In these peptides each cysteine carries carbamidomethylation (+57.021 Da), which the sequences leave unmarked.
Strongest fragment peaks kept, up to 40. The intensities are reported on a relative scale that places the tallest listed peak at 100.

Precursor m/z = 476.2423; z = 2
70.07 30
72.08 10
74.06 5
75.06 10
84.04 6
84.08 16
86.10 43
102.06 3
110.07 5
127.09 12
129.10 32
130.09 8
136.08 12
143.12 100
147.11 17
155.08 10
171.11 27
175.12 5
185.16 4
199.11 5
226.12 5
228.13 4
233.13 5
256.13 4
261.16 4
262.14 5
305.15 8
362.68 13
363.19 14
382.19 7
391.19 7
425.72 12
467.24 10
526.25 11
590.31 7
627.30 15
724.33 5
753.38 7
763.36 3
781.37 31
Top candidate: TPYSELNK [90%]
Chemical formula: C42H66N10O15; Theoretical neutral mass: 950.4709 Da; Precursor mass error: -0.9 ppm; Intensity explained: 45%; Bonds covered: 5 of 7; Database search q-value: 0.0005; Species: Segatella baroniae; Neutral mass: 950.470 Da; Order taken from the database: S4-L6
Fragment matches: immonium L/I at 86.10; y1-H2O at 129.10; immonium P at 70.07; a2 at 171.11; y1 at 147.11; immonium K-NH3 at 84.08; y7 2+ at 425.72; immonium Y at 136.08; prec-H2O 2+ at 467.24; y1-NH3 at 130.09; y5 at 590.31; y6 at 753.38; immonium E-H2O at 84.04; a1 at 74.06; b2 at 199.11; y2 at 261.16; immonium E at 102.06
Probably mixed in: GIGPTYTDK (2+, m/z 476.24): b3 at 228.13; y2 at 262.14; y3 at 363.19; y4 at 526.25; y5 at 627.30; y7 at 781.37

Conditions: organism=Segatella baroniae B14. Experimental condition: strain: B14; material: cells; medium: M2-B. Digestion was done with trypsin. The instrument was Q Exactive HF, and the fragmentation method was HCD.